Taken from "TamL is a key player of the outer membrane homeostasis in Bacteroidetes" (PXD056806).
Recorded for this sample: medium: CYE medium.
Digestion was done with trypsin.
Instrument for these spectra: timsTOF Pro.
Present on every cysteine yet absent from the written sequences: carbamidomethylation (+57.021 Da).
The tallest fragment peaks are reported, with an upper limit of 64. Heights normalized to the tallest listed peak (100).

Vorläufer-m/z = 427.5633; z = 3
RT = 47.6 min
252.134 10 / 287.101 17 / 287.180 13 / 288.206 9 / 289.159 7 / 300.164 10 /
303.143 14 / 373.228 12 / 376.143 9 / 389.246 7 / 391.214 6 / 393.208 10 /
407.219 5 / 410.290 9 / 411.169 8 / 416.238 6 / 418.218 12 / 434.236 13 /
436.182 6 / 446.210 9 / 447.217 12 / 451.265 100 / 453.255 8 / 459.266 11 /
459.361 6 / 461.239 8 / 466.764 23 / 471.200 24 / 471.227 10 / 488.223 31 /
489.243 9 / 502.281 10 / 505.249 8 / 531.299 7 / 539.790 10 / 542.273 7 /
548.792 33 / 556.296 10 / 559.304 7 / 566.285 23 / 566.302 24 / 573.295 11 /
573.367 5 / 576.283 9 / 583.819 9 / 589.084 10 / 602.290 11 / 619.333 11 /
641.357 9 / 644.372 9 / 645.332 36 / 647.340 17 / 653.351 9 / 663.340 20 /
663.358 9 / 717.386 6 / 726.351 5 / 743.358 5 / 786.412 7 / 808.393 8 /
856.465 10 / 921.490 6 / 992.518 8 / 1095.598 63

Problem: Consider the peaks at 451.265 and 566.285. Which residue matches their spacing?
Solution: The match is aspartate (D): gap 115.020, residue mass 115.027.

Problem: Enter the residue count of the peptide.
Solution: Its length is 10 residues.

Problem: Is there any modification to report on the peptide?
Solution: No, there is none to report.

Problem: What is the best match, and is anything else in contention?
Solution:
1) NAYRIPDYIR (99%)

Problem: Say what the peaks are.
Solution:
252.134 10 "unassigned" / 287.101 17 "unassigned" / 287.180 13 "unassigned" / 288.206 9 "y2" / 289.159 7 "unassigned" / 300.164 10 "unassigned" /
303.143 14 "unassigned" / 373.228 12 "unassigned" / 376.143 9 "unassigned" / 389.246 7 "unassigned" / 391.214 6 "unassigned" / 393.208 10 "unassigned" /
407.219 5 "unassigned" / 410.290 9 "unassigned" / 411.169 8 "unassigned" / 416.238 6 "unassigned" / 418.218 12 "unassigned" / 434.236 13 "y3-NH3" /
436.182 6 "unassigned" / 446.210 9 "unassigned" / 447.217 12 "unassigned" / 451.265 100 "y3" / 453.255 8 "unassigned" / 459.266 11 "unassigned" /
459.361 6 "unassigned" / 461.239 8 "unassigned" / 466.764 23 "y7²⁺" / 471.200 24 "unassigned" / 471.227 10 "unassigned" / 488.223 31 "b4-NH3" /
489.243 9 "unassigned" / 502.281 10 "unassigned" / 505.249 8 "b4" / 531.299 7 "unassigned" / 539.790 10 "y8-NH3²⁺" / 542.273 7 "unassigned" /
548.792 33 "unassigned" / 556.296 10 "unassigned" / 559.304 7 "unassigned" / 566.285 23 "y4" / 566.302 24 "unassigned" / 573.295 11 "unassigned" /
573.367 5 "unassigned" / 576.283 9 "unassigned" / 583.819 9 "y9²⁺" / 589.084 10 "unassigned" / 602.290 11 "unassigned" / 619.333 11 "unassigned" /
641.357 9 "unassigned" / 644.372 9 "unassigned" / 645.332 36 "y5-H2O" / 647.340 17 "unassigned" / 653.351 9 "unassigned" / 663.340 20 "y5" /
663.358 9 "unassigned" / 717.386 6 "unassigned" / 726.351 5 "unassigned" / 743.358 5 "unassigned" / 786.412 7 "unassigned" / 808.393 8 "unassigned" /
856.465 10 "unassigned" / 921.490 6 "unassigned" / 992.518 8 "unassigned" / 1095.598 63 "y8"

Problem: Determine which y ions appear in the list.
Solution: y2, y3, y4, y5, y7, y8 and y9.